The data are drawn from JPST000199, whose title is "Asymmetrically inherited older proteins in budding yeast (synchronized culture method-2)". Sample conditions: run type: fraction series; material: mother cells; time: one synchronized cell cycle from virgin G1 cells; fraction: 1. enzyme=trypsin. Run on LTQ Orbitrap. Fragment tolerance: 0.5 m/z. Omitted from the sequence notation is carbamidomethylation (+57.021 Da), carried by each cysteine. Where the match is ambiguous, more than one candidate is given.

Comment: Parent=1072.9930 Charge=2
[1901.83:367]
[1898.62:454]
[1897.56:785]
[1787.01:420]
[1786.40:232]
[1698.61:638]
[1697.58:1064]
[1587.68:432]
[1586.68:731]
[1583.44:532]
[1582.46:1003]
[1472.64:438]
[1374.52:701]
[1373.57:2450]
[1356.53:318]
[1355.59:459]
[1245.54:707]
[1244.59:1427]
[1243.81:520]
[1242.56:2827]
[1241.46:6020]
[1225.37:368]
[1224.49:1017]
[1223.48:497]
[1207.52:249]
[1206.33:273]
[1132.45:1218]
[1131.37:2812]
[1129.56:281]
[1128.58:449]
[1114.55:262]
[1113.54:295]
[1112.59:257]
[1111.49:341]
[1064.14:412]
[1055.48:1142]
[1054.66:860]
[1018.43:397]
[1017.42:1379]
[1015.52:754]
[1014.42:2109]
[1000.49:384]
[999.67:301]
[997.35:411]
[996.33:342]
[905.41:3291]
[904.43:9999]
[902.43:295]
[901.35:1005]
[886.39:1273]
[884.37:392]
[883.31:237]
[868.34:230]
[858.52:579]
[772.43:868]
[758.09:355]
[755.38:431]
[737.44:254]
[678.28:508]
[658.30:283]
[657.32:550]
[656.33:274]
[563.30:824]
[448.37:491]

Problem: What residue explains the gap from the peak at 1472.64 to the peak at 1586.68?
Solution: The peaks are 114.04 apart, matching asparagine (N) with residue mass 114.04.

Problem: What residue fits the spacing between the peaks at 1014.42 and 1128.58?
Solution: The residue mass of asparagine (N) is 114.04, which matches the gap of 114.16.

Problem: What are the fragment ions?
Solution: 448.37 y4, 563.30 y5 +D, 678.28 y6 +D, 904.43 y8 +PE, 1017.42 y9 +I, 1131.37 y10 +N, 1244.59 y11 +I, 1373.57 y12 +E, 1472.64 y13 +V, 1586.68 y14 +N, 858.52 y15++ +E, 1901.83 y17 +DA, 772.43 b7, 901.35 b8 +E, 1014.42 b9 +I, 1128.58 b10 +N, 1241.46 b11 +I, 1582.46 b14 +PED, 1697.58 b15 +D, 886.39 y8-H2O, 1113.54 y10-H2O, 1355.59 y12-H2O, 656.33 b6-NH3, 755.38 b7-NH3, 883.31 b8-H2O, 884.37 b8-NH3, 996.33 b9-H2O, 997.35 b9-NH3, 1111.49 b10-NH3, 1223.48 b11-H2O, 1224.49 b11-NH3, 1064.14 parent-H2O++, 902.43 b8 isotope, 905.41 y8 isotope, 1015.52 b9 isotope, 1018.43 y9 isotope, 1112.59 b10-NH3 isotope, 1129.56 b10 isotope, 1132.45 y10 isotope, 1225.37 b11-NH3 isotope, 1242.56 b11 isotope, 1245.54 y11 isotope, 1374.52 y12 isotope, 1583.44 b14 isotope, 1587.68 y14 isotope

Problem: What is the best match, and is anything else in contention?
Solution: KDDAENVEINIPEDDAETK - firm, 99%